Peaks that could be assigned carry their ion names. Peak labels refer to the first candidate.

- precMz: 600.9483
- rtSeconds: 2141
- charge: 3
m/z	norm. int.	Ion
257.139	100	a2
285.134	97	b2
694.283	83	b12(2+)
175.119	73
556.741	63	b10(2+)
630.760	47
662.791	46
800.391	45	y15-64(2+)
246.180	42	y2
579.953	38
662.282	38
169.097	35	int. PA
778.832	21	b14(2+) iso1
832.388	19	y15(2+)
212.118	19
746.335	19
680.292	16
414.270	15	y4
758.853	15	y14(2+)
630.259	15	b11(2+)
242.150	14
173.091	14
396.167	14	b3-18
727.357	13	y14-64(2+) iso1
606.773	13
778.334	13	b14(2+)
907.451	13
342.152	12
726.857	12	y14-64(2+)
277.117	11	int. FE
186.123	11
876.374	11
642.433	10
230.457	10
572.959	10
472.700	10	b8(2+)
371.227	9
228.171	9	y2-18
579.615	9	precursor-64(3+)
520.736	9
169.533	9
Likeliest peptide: HFEDSGDRPAM(+15.99)QPAVK
Match confidence: 90%
Formula: C76H117N23O26S; Share of listed intensity explained: 59%; Cleavages seen: 7 of 15; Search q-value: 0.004

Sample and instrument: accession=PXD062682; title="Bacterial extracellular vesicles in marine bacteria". Seawater (~6 m) pre-filtered at 3 µm; cells collected on 0.22 µm filters; filtrate concentrated by tangential flow filtration (100 kDa), BEVs purified on an iodixanol gradient; proteins TCA-precipitated, reduced, alkylated, trypsin-digested; label-free LC-MS/MS on Q Exactive. Cleavage enzyme: trypsin. The instrument was Q Exactive HF, and the fragmentation method was HCD.